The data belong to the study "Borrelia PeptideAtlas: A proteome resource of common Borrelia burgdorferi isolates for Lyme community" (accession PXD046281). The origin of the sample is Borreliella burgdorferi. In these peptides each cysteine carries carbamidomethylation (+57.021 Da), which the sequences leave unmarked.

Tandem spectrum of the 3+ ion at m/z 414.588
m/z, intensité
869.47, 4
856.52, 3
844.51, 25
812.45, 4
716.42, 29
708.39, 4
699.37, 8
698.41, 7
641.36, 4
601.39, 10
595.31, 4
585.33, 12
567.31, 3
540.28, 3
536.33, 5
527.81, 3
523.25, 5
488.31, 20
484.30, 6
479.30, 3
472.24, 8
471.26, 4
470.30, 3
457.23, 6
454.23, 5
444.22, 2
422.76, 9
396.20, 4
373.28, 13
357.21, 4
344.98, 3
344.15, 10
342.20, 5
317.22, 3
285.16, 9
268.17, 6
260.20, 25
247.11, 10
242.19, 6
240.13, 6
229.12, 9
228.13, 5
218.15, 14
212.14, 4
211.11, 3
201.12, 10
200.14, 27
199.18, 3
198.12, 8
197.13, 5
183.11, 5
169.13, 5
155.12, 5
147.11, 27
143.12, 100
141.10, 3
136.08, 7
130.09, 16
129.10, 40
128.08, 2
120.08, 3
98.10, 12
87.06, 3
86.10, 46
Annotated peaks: 147.11 [y1 +K], 260.20 [y2 +I], 488.31 [y4 +EV], 601.39 [y5 +L], 716.42 [y6 +N(+0.98)], 844.51 [y7 +K], 422.76 [y7++], 479.30 [y8++ +L], 536.33 [y9++ +N], 285.16 [b2 +(+42.01)-KN], 641.36 [b5 +LKN(+0.98)], 129.10 [y1-H2O], 130.09 [y1-NH3], 242.19 [y2-H2O], 470.30 [y4-H2O], 698.41 [y6-H2O], 527.81 [y9-NH3++], 143.12 [a1], 200.14 [int(NL-CO)], 201.12 [int(N(+0.98)L-CO)], 228.13 [int(NL)], 229.12 [int(N(+0.98)L)], 342.20 [int(LEV)], 357.21 [int(LKN(+0.98))], 457.23 [int(N(+0.98)LEV)], 471.26 [int(NLKN(+0.98))], 86.10 [immonium L/I], 87.06 [immonium N]
First choice: (+42.01)-KNLKN(+0.98)LEVIK - 0.99
Molecular formula: C56H100N14O17
Calculated monoisotopic mass: 1240.7391 Da
Order not fixed by the main ion series: E7-V8